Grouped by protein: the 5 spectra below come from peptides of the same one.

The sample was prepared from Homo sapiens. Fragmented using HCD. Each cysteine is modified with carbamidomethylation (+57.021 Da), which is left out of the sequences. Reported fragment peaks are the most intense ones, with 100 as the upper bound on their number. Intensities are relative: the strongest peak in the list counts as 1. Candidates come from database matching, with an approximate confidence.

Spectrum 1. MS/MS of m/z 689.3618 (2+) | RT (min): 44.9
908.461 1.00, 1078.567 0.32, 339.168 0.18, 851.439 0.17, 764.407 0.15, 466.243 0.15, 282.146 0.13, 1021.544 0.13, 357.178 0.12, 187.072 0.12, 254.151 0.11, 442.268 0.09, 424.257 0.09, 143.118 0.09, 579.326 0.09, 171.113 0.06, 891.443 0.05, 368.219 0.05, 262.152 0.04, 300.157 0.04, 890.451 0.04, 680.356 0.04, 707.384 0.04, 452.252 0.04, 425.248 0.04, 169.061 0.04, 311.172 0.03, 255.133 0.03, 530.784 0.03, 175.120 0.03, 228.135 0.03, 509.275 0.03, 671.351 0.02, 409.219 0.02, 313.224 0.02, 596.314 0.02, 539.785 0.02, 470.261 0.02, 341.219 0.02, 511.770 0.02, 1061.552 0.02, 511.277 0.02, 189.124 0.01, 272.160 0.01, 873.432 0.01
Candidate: EGIGIGSGQLGFSR
Est. probability: 99%
Also possible: none found
Identified fragments:
143.118	GI-CO internal
169.061	b2-H2O
171.113	GI internal
175.120	y1
187.072	b2
228.135	GIG internal
262.152	y2
272.160	a3
282.146	b3-H2O
300.157	b3
339.168	b4-H2O
341.219	GIGI internal
357.178	b4
409.219	y3
442.268	a5
452.252	b5-H2O
466.243	y4
470.261	b5
509.275	b6-H2O
511.277	y10++
530.784	y11-H2O++
539.785	y11++
579.326	y5
680.356	parent-H2O++
707.384	y6
764.407	y7
851.439	y8
890.451	y9-H2O
891.443	y9-NH3
908.461	y9
1021.544	y10
1078.567	y11

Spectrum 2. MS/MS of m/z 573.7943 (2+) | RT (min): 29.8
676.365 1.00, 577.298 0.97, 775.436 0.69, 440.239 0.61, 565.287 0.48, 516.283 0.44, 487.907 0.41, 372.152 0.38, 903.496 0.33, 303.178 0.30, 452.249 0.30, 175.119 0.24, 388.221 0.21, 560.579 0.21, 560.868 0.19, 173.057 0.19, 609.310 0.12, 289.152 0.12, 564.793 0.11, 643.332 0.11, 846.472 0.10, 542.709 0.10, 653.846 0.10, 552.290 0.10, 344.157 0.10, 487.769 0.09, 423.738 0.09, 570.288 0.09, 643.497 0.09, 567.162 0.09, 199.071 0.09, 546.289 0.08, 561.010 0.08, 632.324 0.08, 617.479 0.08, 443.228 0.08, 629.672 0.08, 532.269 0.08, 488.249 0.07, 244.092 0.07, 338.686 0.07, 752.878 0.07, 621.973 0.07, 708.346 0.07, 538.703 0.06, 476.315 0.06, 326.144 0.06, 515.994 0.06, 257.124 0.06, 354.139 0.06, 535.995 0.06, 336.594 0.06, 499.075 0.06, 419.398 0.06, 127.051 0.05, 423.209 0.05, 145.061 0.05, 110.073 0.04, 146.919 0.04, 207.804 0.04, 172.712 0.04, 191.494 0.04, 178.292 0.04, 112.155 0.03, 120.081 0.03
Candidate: N(+0.98)GAGAVVHHQR
Est. probability: 99%
Also possible: none found
Identified fragments:
110.073	imm. H
145.061	a2
173.057	b2
175.119	y1
244.092	b3
257.124	GAGA internal
303.178	y2
338.686	y5++
344.157	a5
354.139	b5-H2O
372.152	b5
388.221	y6++
423.209	y3-NH3
423.738	y7++
440.239	y3
452.249	y8++
487.769	y9++
516.283	y10++
564.793	parent-H2O++
565.287	parent-NH3++
570.288	b7
577.298	y4
676.365	y5
775.436	y6
846.472	y7
903.496	y8

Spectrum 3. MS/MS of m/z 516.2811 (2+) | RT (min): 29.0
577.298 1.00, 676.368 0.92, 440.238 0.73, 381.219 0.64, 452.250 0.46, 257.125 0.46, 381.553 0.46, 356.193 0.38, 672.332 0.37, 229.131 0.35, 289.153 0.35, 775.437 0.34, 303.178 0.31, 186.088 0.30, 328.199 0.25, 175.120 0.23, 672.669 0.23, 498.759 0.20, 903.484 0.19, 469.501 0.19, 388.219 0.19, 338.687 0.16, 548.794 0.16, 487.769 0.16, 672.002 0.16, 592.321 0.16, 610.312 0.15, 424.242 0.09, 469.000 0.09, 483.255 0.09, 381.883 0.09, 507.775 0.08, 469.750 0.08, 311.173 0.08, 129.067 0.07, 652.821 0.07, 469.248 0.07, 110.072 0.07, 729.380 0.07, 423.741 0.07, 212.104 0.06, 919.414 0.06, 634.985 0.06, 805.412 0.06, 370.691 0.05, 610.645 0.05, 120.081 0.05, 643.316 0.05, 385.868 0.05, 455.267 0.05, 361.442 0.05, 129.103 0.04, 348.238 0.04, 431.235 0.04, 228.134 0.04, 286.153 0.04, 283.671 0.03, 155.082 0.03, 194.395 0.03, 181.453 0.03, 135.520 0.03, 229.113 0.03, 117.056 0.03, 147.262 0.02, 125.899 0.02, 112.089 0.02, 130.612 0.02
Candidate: GAGAVVHHQR
Est. probability: 99%
Also possible: none found
Identified fragments:
110.072	imm. H
112.089	imm. R-NH3
129.067	b2
175.120	y1
186.088	b3
228.134	GAV internal
229.131	a4
257.125	b4
286.153	y2-NH3
303.178	y2
328.199	a5
338.687	y5++
356.193	b5
388.219	y6++
423.741	y7++
440.238	y3
452.250	y8++
455.267	b6
487.769	y9++
577.298	y4
592.321	b7
676.368	y5
729.380	b8
775.437	y6
903.484	y8

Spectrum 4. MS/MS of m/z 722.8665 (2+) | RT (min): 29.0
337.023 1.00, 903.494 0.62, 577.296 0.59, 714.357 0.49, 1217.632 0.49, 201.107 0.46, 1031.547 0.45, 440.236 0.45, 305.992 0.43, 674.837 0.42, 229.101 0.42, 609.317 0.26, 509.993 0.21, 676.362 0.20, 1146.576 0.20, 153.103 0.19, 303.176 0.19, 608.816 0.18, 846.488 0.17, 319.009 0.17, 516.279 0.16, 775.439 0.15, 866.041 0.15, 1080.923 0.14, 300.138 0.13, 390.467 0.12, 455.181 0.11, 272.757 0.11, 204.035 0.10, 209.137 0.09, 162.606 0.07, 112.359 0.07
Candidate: PMANGAGAVVHHQR
Est. probability: 99%
Also possible: none found
Identified fragments:
201.107	a2
229.101	b2
300.138	b3
303.176	y2
440.236	y3
516.279	y10++
577.296	y4
608.816	y12++
609.317	y12++ 13C
676.362	y5
714.357	parent-NH3++
775.439	y6
903.494	y8
1031.547	y10

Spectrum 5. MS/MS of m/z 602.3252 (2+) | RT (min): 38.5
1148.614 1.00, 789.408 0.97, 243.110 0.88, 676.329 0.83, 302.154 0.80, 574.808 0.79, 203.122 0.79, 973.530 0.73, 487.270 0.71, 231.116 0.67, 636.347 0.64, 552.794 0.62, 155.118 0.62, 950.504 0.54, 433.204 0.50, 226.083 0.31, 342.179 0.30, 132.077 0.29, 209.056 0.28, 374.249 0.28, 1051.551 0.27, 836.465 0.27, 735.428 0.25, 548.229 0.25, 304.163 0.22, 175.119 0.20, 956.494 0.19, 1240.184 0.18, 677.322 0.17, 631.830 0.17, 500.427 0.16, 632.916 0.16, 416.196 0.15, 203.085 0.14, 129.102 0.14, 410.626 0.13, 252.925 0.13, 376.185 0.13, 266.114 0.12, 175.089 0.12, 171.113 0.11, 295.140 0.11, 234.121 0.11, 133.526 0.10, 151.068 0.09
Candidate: VMALLKDEER
Est. probability: 99%
Also possible: none found
Identified fragments:
175.089	MA-CO internal
175.119	y1
203.085	MA internal
203.122	a2
231.116	b2
302.154	b3
304.163	y2
433.204	y3
487.270	y8++
548.229	y4
552.794	y9++
676.329	y5
789.408	y6
956.494	y8-NH3
973.530	y8

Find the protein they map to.
Epsin-3 (EPN3, Q9H201).

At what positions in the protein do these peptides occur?
VMALLKDEER (130-139), EGIGIGSGQLGFSR (157-170), PMANGAGAVVHHQR (265-278), NGAGAVVHHQR (268-278), GAGAVVHHQR (269-278).

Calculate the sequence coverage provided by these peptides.
6% of the protein: 38 of 632 residues.